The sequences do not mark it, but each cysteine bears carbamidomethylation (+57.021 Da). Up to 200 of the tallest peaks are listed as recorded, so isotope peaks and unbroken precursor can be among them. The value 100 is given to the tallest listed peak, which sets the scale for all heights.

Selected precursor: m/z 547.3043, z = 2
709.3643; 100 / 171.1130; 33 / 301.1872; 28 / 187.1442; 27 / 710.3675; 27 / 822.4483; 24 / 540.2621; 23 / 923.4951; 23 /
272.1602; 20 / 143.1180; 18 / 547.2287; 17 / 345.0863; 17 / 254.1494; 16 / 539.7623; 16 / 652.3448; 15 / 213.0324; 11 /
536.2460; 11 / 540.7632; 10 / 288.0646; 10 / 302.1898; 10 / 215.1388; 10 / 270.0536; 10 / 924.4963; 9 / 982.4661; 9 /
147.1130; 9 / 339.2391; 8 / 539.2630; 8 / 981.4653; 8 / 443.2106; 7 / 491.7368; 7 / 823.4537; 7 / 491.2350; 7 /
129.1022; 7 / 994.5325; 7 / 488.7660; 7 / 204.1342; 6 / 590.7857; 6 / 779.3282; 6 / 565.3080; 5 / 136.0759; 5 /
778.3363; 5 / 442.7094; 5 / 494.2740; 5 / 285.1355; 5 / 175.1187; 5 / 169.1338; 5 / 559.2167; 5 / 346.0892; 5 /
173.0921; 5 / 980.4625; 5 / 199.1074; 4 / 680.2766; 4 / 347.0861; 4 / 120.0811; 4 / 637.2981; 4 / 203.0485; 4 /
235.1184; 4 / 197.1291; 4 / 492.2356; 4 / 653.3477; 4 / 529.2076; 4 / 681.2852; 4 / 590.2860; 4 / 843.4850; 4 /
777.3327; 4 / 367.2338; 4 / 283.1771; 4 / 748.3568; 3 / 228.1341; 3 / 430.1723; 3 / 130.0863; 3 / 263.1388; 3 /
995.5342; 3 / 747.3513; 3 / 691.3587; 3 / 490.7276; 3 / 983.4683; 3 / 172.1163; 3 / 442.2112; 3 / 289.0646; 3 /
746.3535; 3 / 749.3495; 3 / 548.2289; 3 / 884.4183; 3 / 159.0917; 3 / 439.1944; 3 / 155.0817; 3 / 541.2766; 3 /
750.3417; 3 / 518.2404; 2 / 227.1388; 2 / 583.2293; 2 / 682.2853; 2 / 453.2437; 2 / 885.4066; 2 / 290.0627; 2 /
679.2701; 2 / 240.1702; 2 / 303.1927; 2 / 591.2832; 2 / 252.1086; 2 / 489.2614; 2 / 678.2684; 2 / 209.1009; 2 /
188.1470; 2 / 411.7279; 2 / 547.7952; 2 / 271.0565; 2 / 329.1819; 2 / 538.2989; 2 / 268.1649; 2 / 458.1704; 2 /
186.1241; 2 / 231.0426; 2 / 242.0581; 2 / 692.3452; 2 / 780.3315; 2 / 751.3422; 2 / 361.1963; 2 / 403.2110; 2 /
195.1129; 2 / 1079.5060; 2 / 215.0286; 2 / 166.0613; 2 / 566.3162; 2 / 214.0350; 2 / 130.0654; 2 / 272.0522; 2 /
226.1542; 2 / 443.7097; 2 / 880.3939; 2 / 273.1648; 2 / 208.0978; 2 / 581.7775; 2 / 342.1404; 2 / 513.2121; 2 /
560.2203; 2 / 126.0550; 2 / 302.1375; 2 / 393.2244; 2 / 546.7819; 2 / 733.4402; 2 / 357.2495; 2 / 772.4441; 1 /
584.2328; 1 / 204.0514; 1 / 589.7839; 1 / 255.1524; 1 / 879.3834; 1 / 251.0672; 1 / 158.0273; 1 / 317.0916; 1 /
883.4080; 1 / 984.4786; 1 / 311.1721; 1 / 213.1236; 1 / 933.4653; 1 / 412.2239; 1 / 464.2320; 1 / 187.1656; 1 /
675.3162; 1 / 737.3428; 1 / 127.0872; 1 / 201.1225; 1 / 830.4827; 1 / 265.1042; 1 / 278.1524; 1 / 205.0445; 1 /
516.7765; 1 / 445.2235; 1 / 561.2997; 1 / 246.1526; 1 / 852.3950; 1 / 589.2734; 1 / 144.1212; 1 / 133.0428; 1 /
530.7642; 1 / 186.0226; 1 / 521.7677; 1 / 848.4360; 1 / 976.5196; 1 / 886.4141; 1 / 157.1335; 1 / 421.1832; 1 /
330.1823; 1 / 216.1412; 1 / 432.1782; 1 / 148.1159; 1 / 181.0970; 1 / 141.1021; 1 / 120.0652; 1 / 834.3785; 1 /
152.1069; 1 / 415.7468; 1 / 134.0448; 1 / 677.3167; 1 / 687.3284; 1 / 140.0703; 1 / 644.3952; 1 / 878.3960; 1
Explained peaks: 175.1187 is y(1) +R, 393.2244 is y(3) +FA, 494.2740 is y(4) +T, 565.3080 is y(5) +A, 652.3448 is y(6) +S, 709.3643 is y(7) +G, 822.4483 is y(8) +I, 411.7279 is y(8)^2+, 923.4951 is y(9) +T, 994.5325 is y(10) +A, 171.1130 is b(2) +VA, 272.1602 is b(3) +T, 691.3587 is y(7)-18, 403.2110 is y(8)-17^2+, 453.2437 is y(9)-18^2+, 976.5196 is y(10)-18, 488.7660 is y(10)-18^2+, 489.2614 is y(10)-17^2+, 254.1494 is b(3)-18, 367.2338 is b(4)-18, 143.1180 is a(2), 538.2989 is parent-18^2+, 155.0817 is int. AT-18, 173.0921 is int. AT, 187.1442 is int. TI-28, 197.1291 is int. TI-18, 215.1388 is int. TI, 329.1819 is int. IGSA, 120.0811 is immonium F, 144.1212 is a(2) isotope, 172.1163 is b(2) isotope, 188.1470 is int. TI-28 isotope, 216.1412 is int. TI isotope, 255.1524 is b(3)-18 isotope, 273.1648 is b(3) isotope, 566.3162 is y(5) isotope, 653.3477 is y(6) isotope, 710.3675 is y(7) isotope, 823.4537 is y(8) isotope, 924.4963 is y(9) isotope, 995.5342 is y(10) isotope
Peptide call: VATIGSATFAR, probability 0.99
Mods: none | Calculated monoisotopic mass: 1092.5928 Da | Precursor mass error: +1.2 ppm | Matched intensity: 43% | Bonds covered: 9 of 10 | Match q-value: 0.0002 | Protein match: DNA, SC111 (AO090701000344, Q2U8P6) | Location: 131-141 | Species: Aspergillus oryzae | Precursor neutral mass: 1092.594 Da

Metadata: The study covers Lathyrus oleraceus and Aspergillus oryzae RIB40. Sample details: material: aqueous extract of colonized pea; time: 7 days; medium: whole yellow pea (solid-state fermentation). Proteolytic enzyme: trypsin. Instrument | Orbitrap Exploris 480.